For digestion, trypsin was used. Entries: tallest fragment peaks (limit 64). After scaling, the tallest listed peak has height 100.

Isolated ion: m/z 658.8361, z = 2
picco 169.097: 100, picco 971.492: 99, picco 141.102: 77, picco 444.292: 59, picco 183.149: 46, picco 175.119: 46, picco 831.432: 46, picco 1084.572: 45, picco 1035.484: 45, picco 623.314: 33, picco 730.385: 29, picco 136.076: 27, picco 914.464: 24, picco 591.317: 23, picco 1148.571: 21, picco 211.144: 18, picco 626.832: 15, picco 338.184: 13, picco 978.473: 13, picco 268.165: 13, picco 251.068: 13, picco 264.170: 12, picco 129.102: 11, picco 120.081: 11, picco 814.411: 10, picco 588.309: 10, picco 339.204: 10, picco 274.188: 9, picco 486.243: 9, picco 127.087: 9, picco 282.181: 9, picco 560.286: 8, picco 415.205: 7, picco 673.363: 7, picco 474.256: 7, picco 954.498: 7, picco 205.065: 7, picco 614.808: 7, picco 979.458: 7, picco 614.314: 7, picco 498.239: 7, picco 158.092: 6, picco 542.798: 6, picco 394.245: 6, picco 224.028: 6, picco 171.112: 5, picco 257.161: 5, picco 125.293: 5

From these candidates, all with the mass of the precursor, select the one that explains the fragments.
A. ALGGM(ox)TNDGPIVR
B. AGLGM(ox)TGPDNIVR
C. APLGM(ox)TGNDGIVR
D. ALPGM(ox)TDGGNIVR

C, which is APLGM(ox)TGNDGIVR.

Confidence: 99%
Peak identities:
mz,ion
175.119,y1
274.188,y2
444.292,y4
673.363,y6
730.385,y7
831.432,y8
978.473,y9
1035.484,y10
1148.571,y11
623.314,y12++
169.097,b2
282.181,b3
339.204,b4
486.243,b5
158.092,y1-NH3
257.161,y2-NH3
814.411,y8-NH3
914.464,y9-CH4SO
971.492,y10-CH4SO
1084.572,y11-CH4SO
591.317,y12-CH4SO++
614.314,y12-H2O++
614.808,y12-NH3++
264.170,b3-H2O
141.102,a2
626.832,p-CH4SO++
171.112,int LG
183.149,int PL-CO
205.065,int GM(ox)
211.144,int PL
268.165,int PLG